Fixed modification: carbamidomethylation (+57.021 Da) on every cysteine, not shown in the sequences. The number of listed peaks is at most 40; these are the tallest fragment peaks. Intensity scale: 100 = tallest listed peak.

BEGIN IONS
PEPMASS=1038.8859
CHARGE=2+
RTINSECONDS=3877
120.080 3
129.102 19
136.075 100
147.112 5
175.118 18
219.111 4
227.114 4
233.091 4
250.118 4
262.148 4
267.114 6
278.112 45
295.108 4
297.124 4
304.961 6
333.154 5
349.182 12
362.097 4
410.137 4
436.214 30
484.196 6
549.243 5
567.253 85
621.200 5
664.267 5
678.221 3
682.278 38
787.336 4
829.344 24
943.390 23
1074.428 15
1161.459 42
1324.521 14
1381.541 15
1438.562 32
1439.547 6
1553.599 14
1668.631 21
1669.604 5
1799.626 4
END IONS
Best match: GGYMDDGGYSMNFN(+0.98)MSSSR
Reliability: 0.99
Calculated mass: 2075.7659 Da
Bonds covered: 16 of 18
Fragment annotation: 175.12 [y1+]; 262.15 [y2+]; 349.18 [y3+]; 436.21 [y4+]; 567.25 [y5+]; 682.28 [y6+]; 829.34 [y7+]; 943.39 [y8+]; 1074.43 [y9+]; 1161.46 [y10+]; 1324.52 [y11+]; 1381.54 [y12+]; 1438.56 [y13+]; 1553.60 [y14+]; 1668.63 [y15+]; 278.11 [b3+]; 549.24 [y5-H2O+]; 664.27 [y6-H2O+]; 621.20 [b6-H2O+]; 678.22 [b7-H2O+]; 250.12 [a3+]; 267.11 [int. YM-CO]; 295.11 [int. YM]; 362.10 [int. MDD]; 410.14 [int. YMD]; 120.08 [imm F]; 136.08 [imm Y]

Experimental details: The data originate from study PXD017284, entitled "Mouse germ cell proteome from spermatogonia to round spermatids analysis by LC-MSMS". The sample was obtained from Mus musculus. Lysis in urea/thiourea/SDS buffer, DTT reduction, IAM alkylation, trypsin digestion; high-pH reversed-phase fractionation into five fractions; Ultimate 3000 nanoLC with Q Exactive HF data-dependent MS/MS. Experimental condition: material: male germ cells; fraction: fraction 1. The protease used was trypsin. Spectra from Q Exactive HF, fragmentation method HCD.